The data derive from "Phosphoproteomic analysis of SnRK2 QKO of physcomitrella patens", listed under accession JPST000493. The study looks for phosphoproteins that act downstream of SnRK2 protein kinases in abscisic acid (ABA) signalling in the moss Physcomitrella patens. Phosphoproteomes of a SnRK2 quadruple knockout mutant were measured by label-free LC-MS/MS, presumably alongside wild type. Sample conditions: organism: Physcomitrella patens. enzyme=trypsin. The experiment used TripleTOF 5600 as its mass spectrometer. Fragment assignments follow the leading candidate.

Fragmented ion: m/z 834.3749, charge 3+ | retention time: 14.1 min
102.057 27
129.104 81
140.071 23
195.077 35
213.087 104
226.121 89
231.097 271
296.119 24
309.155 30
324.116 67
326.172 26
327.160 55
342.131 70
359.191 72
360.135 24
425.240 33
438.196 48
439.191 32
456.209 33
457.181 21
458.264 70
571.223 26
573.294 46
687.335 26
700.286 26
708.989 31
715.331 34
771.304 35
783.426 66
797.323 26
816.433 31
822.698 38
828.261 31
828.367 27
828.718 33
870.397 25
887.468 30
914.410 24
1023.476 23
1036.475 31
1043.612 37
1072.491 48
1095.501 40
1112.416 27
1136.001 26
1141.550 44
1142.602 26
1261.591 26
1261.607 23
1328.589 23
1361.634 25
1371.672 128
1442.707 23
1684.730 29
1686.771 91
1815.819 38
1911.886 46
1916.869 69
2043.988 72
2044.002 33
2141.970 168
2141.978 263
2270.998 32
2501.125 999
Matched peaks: 102.057 (a1+) | 213.087 (b2-H2O+) | 231.097 (b2+) | 326.172 (PID internal) | 342.131 (b3-H2O+) | 359.191 (y3+) | 360.135 (b3+) | 425.240 (PIDV internal) | 456.209 (TEPQ internal) | 458.264 (y4+) | 573.294 (y5+) | 783.426 (y7+) | 797.323 (b7-H2O+) | 828.367 (prec-H2O+++) | 1136.001 (b20++) | 1371.672 (y12+) | 1442.707 (y13+) | 1686.771 (y15+) | 1815.819 (y16+) | 1916.869 (y17+) | 2044.002 (y19-H3PO4+) | 2141.978 (y19+) | 2270.998 (b20+) | 2501.125 (prec+)
Best hit: ETEPQTEDEAPRAPS[+79.9663]PIDVKPD (very strong, 99%)
Formula: C102H162N27O44P
Monoisotopic mass: 2500.1007 Da
Mass error: +0.9 ppm
Share of listed intensity explained: 62%
Cleavages seen: 12 of 21
Measured neutral mass: 2500.103 Da